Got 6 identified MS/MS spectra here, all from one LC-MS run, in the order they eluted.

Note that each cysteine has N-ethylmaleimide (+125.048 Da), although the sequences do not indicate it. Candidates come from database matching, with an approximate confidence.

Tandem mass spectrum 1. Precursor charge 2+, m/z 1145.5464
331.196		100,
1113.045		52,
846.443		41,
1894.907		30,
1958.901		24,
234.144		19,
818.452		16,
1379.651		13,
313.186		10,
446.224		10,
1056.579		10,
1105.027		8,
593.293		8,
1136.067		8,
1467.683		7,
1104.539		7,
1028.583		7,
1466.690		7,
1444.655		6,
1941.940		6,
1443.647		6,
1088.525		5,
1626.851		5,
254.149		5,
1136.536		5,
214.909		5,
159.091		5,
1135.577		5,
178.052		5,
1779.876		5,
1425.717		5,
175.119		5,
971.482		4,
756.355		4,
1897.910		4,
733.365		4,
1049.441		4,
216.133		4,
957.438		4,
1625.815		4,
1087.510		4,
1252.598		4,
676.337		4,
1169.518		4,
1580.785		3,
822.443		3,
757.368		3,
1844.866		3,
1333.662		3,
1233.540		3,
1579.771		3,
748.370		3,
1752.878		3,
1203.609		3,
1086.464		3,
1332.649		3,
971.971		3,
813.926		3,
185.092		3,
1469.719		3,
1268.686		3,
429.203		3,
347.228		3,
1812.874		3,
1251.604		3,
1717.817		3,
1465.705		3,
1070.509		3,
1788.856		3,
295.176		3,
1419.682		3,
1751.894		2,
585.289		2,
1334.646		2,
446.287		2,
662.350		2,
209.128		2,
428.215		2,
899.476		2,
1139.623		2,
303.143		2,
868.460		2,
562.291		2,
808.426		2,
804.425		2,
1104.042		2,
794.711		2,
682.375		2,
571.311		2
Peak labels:
234.144  y2+
331.196  y3+
446.224  y4+
593.293  y5+
756.355  y6+
957.438  y8+
1086.464  y9+
1443.647  y12+
562.291  b4+
676.337  b5+
733.365  b6+
846.443  b7+
1056.579  b9+
1203.609  b10+
1332.649  b11+
1419.682  b12+
1958.901  b16+
216.133  y2-H2O+
313.186  y3-H2O+
428.215  y4-H2O+
429.203  y4-NH3+
1379.651  y12-CH4SO+
303.143  b2-NH3+
1139.623  b10-CH4SO+
818.452  a7+
1028.583  a9+
1113.045  precursor-CH4SO++
1136.536  precursor-NH3++
185.092  int. PS
1333.662  b11+ isotope
1444.655  y12+ isotope
Likeliest peptide: YRELNGLPIM[Oxidation]ESNYFDPSK via the M+1 peak - high
Monoisotopic mass: 2288.0783 Da; Share of listed intensity explained: 61%; Bond coverage: 13 of 18

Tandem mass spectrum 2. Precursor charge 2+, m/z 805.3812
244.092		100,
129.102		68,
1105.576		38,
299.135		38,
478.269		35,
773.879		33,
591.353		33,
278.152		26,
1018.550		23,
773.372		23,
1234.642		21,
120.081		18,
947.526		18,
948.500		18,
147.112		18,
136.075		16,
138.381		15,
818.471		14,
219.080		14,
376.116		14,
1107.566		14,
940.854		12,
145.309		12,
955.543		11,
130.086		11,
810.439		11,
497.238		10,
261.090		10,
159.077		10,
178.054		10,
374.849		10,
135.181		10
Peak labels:
147.112  y1+
278.152  y2+
478.269  y4+
591.353  y5+
818.471  y7+
947.526  y8+
1018.550  y9+
1105.576  y10+
1234.642  y11+
244.092  b3+
129.102  y1-H2O+
130.086  y1-NH3+
159.077  int. SA
261.090  int. ME
376.116  int. DME
Likeliest peptide: AGDMESAENILTVMK via the M+1 peak - high
Monoisotopic mass: 1607.7535 Da; Share of listed intensity explained: 62%; Bond coverage: 10 of 14

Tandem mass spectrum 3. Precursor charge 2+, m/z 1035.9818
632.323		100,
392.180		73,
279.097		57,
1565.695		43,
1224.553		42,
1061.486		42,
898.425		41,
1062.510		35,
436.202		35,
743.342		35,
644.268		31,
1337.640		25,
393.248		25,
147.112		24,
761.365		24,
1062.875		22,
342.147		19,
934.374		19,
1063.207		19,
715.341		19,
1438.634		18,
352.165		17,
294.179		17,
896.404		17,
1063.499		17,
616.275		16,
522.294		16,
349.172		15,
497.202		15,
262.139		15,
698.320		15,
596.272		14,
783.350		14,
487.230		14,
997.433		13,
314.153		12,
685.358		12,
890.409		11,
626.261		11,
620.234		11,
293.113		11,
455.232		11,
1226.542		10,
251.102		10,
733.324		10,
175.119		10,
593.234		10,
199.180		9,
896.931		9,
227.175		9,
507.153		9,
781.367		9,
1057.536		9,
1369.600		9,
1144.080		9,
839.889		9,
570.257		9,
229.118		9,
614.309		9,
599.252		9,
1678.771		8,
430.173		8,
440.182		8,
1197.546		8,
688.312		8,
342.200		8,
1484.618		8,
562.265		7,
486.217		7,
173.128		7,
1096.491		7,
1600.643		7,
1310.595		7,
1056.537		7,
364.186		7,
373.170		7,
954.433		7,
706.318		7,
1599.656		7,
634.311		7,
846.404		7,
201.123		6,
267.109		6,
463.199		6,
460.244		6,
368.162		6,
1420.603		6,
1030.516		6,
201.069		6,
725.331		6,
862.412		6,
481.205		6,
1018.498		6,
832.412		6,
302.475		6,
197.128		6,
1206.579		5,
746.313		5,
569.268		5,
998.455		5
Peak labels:
147.112  y1+
262.139  y2+
349.172  y3+
436.202  y4+
632.323  y6+
761.365  y7+
898.425  y8+
1061.486  y9+
1224.553  y10+
1337.640  y11+
1565.695  y12+
783.350  y12++
1678.771  y13+
839.889  y13++
279.097  b2+
392.180  b3+
733.324  b5+
846.404  b6+
1438.634  b10+
614.309  y6-H2O+
251.102  a2+
364.186  a3+
197.128  int. PV
199.180  int. LL-CO
201.123  int. DL-CO
227.175  int. LL
229.118  int. DL
267.109  int. HE
314.153  int. LC-CO
342.147  int. LC
342.200  int. DLL
430.173  int. YHE
455.232  int. LLC
486.217  int. PVSSD
570.257  int. DLLC
593.234  int. YYHE
Likeliest peptide: YDLLCLYYHEPVSSDK via the M+1 peak - high
Monoisotopic mass: 2068.9452 Da; Share of listed intensity explained: 51%; Bond coverage: 13 of 15

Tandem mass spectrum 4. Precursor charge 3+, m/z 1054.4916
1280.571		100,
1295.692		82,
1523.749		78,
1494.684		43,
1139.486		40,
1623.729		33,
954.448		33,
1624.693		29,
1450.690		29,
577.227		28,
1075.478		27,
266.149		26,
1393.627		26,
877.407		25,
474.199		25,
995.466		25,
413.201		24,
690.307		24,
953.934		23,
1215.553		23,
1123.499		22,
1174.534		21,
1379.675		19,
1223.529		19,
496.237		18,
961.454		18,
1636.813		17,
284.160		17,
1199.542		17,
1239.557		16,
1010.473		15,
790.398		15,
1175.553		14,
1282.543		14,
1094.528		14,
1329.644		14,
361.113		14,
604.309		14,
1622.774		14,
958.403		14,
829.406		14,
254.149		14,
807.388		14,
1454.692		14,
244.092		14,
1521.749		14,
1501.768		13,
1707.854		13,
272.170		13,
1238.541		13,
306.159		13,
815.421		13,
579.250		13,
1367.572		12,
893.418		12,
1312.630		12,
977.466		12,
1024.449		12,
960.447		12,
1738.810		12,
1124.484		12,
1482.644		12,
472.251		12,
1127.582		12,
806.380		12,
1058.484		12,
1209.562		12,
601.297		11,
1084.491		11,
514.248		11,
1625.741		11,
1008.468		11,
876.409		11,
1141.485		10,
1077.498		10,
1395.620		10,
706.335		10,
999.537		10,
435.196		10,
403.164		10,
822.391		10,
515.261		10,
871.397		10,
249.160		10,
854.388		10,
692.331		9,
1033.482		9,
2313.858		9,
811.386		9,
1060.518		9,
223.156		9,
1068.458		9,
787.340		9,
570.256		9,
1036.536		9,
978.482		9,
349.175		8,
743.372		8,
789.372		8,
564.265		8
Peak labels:
579.250  y4+
692.331  y5+
806.380  y6+
893.418  y7+
1024.449  y8+
1139.486  y9+
570.256  y9++
1238.541  y10+
1367.572  y11+
1084.491  b9+
1215.553  b10+
1010.473  b17++
829.406  y7-CH4SO+
960.447  y8-CH4SO+
1075.478  y9-CH4SO+
995.466  b8-H2O+
706.335  b12-H2O++
1124.484  b19-H2O++
807.388  y6+ isotope
961.454  y8-CH4SO+ isotope
Likeliest peptide: LKEAQNTCAMLTTFNEVDMSNIQEM[Oxidation]R via the M+3 peak - fairly high
Monoisotopic mass: 3157.4188 Da; Share of listed intensity explained: 18%; Bond coverage: 10 of 25

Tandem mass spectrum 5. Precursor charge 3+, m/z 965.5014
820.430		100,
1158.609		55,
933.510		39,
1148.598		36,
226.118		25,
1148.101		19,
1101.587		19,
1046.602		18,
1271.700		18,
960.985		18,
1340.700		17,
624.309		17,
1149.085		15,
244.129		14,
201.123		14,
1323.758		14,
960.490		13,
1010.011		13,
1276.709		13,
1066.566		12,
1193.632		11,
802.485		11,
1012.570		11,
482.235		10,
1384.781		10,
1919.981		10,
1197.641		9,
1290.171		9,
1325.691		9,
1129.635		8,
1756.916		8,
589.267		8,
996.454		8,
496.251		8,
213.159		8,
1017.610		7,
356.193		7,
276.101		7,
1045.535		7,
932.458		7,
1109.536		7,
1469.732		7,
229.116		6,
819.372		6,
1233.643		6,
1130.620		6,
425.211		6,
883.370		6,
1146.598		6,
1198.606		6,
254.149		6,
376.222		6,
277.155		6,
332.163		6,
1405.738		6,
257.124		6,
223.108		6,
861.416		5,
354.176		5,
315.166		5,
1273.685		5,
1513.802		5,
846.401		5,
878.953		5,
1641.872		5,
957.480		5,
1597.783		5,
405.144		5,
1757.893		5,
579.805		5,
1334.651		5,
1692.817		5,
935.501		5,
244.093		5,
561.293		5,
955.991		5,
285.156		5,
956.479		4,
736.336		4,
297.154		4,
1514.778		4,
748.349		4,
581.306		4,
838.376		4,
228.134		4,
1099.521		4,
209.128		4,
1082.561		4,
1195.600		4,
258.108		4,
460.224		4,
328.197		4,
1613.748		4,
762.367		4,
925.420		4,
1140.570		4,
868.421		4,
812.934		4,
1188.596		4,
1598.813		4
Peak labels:
802.485  y7+
1101.587  y10+
1158.609  y11+
579.805  y11++
1271.700  y12+
1384.781  y13+
1513.802  y14+
1641.872  y15+
1756.916  y16+
878.953  y16++
1919.981  y17+
960.490  y17++
1010.011  y18++
1066.566  y19++
1148.101  y20++
1197.641  y21++
1290.171  y24++
1325.691  y25++
244.129  b3+
315.166  b4+
762.367  b9+
812.934  y15-NH3++
226.118  b3-H2O+
297.154  b4-H2O+
354.176  b5-H2O+
482.235  b7-H2O+
581.306  b8-H2O+
228.134  int. VAG
257.124  int. AGGA
285.156  int. VAGG
376.222  int. VYL
960.985  y17++ isotope
1148.598  y20++ isotope
Likeliest peptide: GSVAGGAVYLVYDQELLGPSDKSEAVLR via the M+1 peak - high
Monoisotopic mass: 2892.4869 Da; Share of listed intensity explained: 40%; Bond coverage: 15 of 27

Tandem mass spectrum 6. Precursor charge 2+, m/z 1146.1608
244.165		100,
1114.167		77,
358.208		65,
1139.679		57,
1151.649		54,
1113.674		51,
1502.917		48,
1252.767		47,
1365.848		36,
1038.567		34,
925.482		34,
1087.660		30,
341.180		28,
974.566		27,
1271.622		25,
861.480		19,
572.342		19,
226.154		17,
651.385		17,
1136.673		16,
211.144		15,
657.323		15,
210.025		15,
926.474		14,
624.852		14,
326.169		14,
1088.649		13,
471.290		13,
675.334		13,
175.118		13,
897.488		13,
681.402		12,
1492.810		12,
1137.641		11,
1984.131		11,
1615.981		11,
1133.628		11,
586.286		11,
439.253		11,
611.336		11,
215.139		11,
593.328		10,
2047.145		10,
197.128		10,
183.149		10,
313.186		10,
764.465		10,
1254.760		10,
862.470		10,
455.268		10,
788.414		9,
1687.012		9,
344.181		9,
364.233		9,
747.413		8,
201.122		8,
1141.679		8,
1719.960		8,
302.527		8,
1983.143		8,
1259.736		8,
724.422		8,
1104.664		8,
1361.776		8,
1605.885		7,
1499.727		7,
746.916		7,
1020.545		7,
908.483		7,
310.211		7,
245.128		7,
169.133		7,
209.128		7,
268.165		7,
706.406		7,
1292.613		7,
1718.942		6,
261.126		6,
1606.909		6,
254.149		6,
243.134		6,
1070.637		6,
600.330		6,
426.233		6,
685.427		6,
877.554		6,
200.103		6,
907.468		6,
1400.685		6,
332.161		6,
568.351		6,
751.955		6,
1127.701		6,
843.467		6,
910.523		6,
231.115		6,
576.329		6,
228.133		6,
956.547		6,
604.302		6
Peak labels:
244.165  y2+
358.208  y3+
471.290  y4+
572.342  y5+
685.427  y6+
1139.679  y10+
1252.767  y11+
1365.848  y12+
1502.917  y13+
751.955  y13++
1615.981  y14+
1687.012  y15+
243.134  b2+
344.181  b3+
604.302  b5+
675.334  b6+
788.414  b7+
925.482  b8+
1038.567  b9+
1151.649  b10+
576.329  b10++
624.852  b11++
1361.776  b12+
681.402  b12++
1492.810  b13+
746.916  b13++
1605.885  b14+
910.523  b16++
2047.145  b18+
226.154  y2-H2O+
341.180  y3-NH3+
326.169  b3-H2O+
439.253  b4-H2O+
586.286  b5-H2O+
611.336  b6-CH4SO+
657.323  b6-H2O+
724.422  b7-CH4SO+
861.480  b8-CH4SO+
907.468  b8-H2O+
974.566  b9-CH4SO+
1020.545  b9-H2O+
1133.628  b10-H2O+
215.139  a2+
897.488  a8+
1136.673  precursor-H2O++
183.149  int. IP-CO
211.144  int. IP
228.133  int. IN
261.126  int. LM[Oxidation]
332.161  int. LM[Oxidation]A
364.233  int. LHI
426.233  int. TINP
455.268  int. IPLM
568.351  int. PLMLL
747.413  b13++ isotope
Likeliest peptide: ELTLM[Oxidation]ALHIIPLMLLTINPK via the M+1 peak - high
Monoisotopic mass: 2289.3204 Da; Share of listed intensity explained: 65%; Bond coverage: 16 of 19

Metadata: The sample was prepared from Rattus norvegicus. Study of how hyperglycemia affects heart sensitivity to ischemia-reperfusion. Isolated rat hearts were perfused ex vivo with normoglycemic or hyperglycemic Krebs-Henseleit buffer and submitted to ischemia-reperfusion, and cardiac mitochondria were analysed by label-free shotgun proteomics. Peptides were generated by digestion with trypsin. Spectra were acquired on Q Exactive HF.